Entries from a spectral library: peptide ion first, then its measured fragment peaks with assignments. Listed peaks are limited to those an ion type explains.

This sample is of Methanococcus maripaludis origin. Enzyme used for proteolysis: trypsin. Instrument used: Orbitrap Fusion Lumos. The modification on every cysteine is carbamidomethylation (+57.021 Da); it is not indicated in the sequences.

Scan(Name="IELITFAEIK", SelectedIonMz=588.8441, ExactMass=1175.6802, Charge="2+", peaks=[(243.133, 100, "b2"), (215.138, 66, "a2"), (708.390, 65, "y6"), (934.557, 63, "y8"), (86.096, 58, "immonium L/I"), (821.472, 28, "y7"), (120.080, 27, "immonium F"), (356.218, 25, "b3"), (129.101, 20, "y1-18"), (147.112, 19, "y1"), (1063.597, 18, "y9"), (199.179, 17, "internal LI-28"), (607.343, 12, "y5"), (449.203, 11, "internal TFAE"), (260.195, 11, "y2"), (201.085, 8, "internal AE"), (371.228, 7, "y3-18"), (173.091, 7, "internal AE-28"), (389.240, 7, "y3"), (191.118, 6, "internal FA-28"), (84.080, 6, "immonium K-17"), (460.277, 6, "y4"), (249.122, 6, "internal TF"), (219.111, 6, "internal FA"), (102.054, 6, "immonium E"), (130.085, 6, "y1-17"), (227.174, 6, "internal LI"), (84.044, 6, "immonium E-18"), (231.112, 5, "internal TF-18")])
Probability correct: 0.99

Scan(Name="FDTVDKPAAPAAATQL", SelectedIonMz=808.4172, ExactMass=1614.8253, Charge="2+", peaks=[(945.460, 100, "b9"), (242.148, 84, "y2-18"), (230.112, 75, "internal TQ"), (240.133, 71, "internal PAA"), (243.132, 57, "y2-17"), (364.148, 49, "b3"), (263.101, 44, "b2"), (346.137, 40, "b3-18"), (260.159, 39, "y2"), (169.096, 35, "internal PA"), (361.206, 33, "y3"), (311.170, 32, "internal AAPA"), (1184.588, 28, "b12"), (671.367, 28, "y7"), (1113.545, 27, "b11"), (368.227, 26, "internal KPAA"), (1256.625, 26, "b13 M+1"), (1255.624, 25, "b13"), (120.080, 24, "immonium F"), (244.129, 22, "internal DK"), (1357.676, 21, "b14 M+1"), (557.280, 21, "b11^2"), (235.105, 20, "a2"), (1356.675, 19, "b14"), (412.217, 18, "internal DKPA"), (479.259, 17, "internal PAAPAA"), (578.243, 17, "b5"), (927.446, 16, "b9-18"), (445.206, 15, "b4-18"), (173.127, 15, "internal TV-28"), (874.433, 15, "b8"), (344.179, 14, "y3-17"), (592.799, 14, "b12^2"), (414.231, 13, "y4-18"), (141.101, 13, "internal PA-28"), (201.121, 13, "internal TV"), (678.844, 12, "b14^2"), (706.334, 12, "b6"), (212.102, 12, "internal TQ-18"), (408.221, 12, "internal PAAPA"), (540.272, 11, "internal PAAATQ"), (1153.608, 11, "y12"), (1338.652, 11, "b14-18"), (653.359, 10, "y7-18")])
Probability correct: 0.99

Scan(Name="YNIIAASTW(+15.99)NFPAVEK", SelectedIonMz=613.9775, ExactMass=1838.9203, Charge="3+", peaks=[(543.312, 100, "y5"), (278.112, 96, "b2"), (136.075, 65, "immonium Y"), (804.422, 41, "y7"), (690.379, 37, "y6"), (199.179, 36, "internal II-28"), (391.197, 31, "b3"), (397.207, 30, "internal PAVE"), (120.080, 23, "immonium F"), (494.748, 23, "y8-18^2"), (129.101, 21, "y1-18"), (169.096, 18, "internal PA"), (988.485, 16, "y8-18"), (276.155, 15, "y2"), (200.139, 15, "internal NI-28"), (261.086, 14, "b2-17"), (446.259, 14, "y4"), (258.144, 14, "y2-18"), (157.132, 13, "internal IA-28"), (227.174, 13, "internal II"), (250.118, 13, "a2"), (185.127, 13, "internal IA"), (159.091, 13, "immonium W"), (147.112, 13, "y1"), (565.239, 12, "internal TW(+15.99)NF"), (268.165, 12, "internal PAV"), (646.354, 11, "b6"), (375.223, 11, "y3"), (141.101, 11, "internal PA-28"), (228.132, 10, "internal NI"), (304.129, 10, "internal TW(+15.99)"), (341.217, 9, "internal NII"), (1194.572, 9, "y10"), (787.398, 9, "y7-17"), (1006.498, 9, "y8"), (558.288, 8, "b5-17"), (256.164, 7, "internal IAA")])
Probability correct: 0.90

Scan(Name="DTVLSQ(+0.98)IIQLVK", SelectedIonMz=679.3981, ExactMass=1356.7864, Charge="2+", peaks=[(298.139, 100, "b3-18"), (929.563, 82, "y8"), (1042.646, 67, "y9"), (316.150, 35, "b3"), (199.070, 27, "b2-18"), (189.087, 25, "a2"), (217.081, 24, "b2"), (600.408, 22, "y5"), (842.530, 20, "y7"), (147.112, 19, "y1"), (487.323, 15, "y4"), (330.166, 14, "internal LSQ(+0.98)"), (201.122, 13, "internal TV"), (359.262, 13, "y3"), (246.181, 13, "y2"), (129.101, 12, "y1-18"), (713.490, 12, "y6"), (429.234, 11, "b4"), (443.250, 10, "internal LSQ(+0.98)I"), (185.164, 10, "internal VL-28"), (173.127, 9, "internal TV-28"), (242.149, 9, "internal IQ"), (130.086, 9, "y1-17"), (470.296, 8, "y4-17"), (213.159, 8, "internal VL")])
Probability correct: 0.99